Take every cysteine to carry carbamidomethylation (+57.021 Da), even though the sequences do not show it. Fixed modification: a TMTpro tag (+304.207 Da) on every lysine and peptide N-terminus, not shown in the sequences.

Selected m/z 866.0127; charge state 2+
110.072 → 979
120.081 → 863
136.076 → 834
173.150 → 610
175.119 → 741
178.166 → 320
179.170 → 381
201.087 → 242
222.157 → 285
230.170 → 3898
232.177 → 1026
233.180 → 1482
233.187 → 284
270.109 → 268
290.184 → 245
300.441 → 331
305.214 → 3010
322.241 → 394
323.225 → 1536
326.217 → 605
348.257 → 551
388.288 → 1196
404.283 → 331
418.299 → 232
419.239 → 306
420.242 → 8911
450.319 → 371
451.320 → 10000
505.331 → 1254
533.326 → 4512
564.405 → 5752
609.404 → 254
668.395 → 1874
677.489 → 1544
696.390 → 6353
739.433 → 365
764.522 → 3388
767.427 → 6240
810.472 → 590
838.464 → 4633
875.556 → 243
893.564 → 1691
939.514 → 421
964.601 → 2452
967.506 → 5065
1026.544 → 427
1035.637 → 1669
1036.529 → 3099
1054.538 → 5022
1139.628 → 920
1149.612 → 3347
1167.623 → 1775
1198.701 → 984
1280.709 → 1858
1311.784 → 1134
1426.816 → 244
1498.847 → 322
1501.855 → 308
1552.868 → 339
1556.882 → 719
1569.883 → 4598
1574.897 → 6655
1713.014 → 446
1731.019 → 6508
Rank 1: DLYAAESIIK, 0.99
Explained intensity: 76%; Bond coverage: 9 of 9; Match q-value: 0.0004; Order not shown by the fragments: none
Fragment annotation:
- 451.320: y1
- 564.405: y2
- 677.489: y3
- 764.522: y4
- 893.564: y5
- 964.601: y6
- 1035.637: y7
- 1198.701: y8
- 1311.784: y9
- 420.242: b1
- 533.326: b2
- 696.390: b3
- 767.427: b4
- 838.464: b5
- 967.506: b6
- 1054.538: b7
- 1167.623: b8
- 1280.709: b9
- 875.556: y5-18
- 1036.529: b7-18
- 1149.612: b8-18
- 505.331: a2
- 668.395: a3
- 739.433: a4
- 810.472: a5
- 939.514: a6
- 1026.544: a7
- 1139.628: a8
- 1731.019: prec
- 201.087: int AE
- 136.076: immonium Y
- 305.214: whole tag

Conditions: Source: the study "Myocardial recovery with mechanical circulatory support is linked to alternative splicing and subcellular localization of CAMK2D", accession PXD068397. This one is from Homo sapiens. The sample was digested using trypsin. Mass spectrometer: Q Exactive HF-X. Peaks come from MaxQuant's processed lists, in which most multiply charged fragments are given as 1+.